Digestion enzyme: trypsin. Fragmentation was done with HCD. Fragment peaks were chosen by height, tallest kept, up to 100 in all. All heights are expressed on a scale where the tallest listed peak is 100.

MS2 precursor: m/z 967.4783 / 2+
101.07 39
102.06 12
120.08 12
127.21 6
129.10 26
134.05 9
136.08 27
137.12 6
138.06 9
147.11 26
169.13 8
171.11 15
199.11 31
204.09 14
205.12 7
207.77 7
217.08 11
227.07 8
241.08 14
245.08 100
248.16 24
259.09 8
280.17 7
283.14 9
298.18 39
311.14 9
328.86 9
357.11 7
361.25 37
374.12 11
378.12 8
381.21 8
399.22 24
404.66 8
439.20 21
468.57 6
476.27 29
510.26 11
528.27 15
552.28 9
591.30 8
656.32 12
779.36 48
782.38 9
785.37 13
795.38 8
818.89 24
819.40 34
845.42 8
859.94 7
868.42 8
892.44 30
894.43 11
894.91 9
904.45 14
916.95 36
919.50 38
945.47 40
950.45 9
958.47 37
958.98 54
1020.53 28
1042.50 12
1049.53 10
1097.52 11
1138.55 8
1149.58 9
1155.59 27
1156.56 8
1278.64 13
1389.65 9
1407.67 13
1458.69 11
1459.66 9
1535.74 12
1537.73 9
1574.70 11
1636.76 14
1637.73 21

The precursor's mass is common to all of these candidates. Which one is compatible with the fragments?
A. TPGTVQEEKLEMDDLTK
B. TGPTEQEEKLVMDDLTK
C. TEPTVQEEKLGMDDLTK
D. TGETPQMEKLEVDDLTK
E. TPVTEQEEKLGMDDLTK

(E)

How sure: 99%
Interpreted peaks: immonium Q 101.07 | immonium E 102.06 | y1-H2O 129.10 | y1 147.11 | a2 171.11 | b2 199.11 | int EE-H2O 241.08 | y2 248.16 | int EE 259.09 | b3-H2O 280.17 | b3 298.18 | y3 361.25 | b4-H2O 381.21 | b4 399.22 | y4 476.27 | b5-H2O 510.26 | b5 528.27 | y5 591.30 | b6 656.32 | y7 779.36 | b7 785.37 | y14++ 818.89 | y14++ isotope 819.40 | y15++ 868.42 | y8 892.44 | b16++ 894.43 | y16++ 916.95 | precursor-H2O++ 958.47 | precursor-NH3++ 958.98 | y9 1020.53 | b9 1042.50 | b10-NH3 1138.55 | y10 1149.58 | b10 1155.59 | y11 1278.64 | y12-NH3 1389.65 | b13 1458.69 | y13 1535.74 | y14 1636.76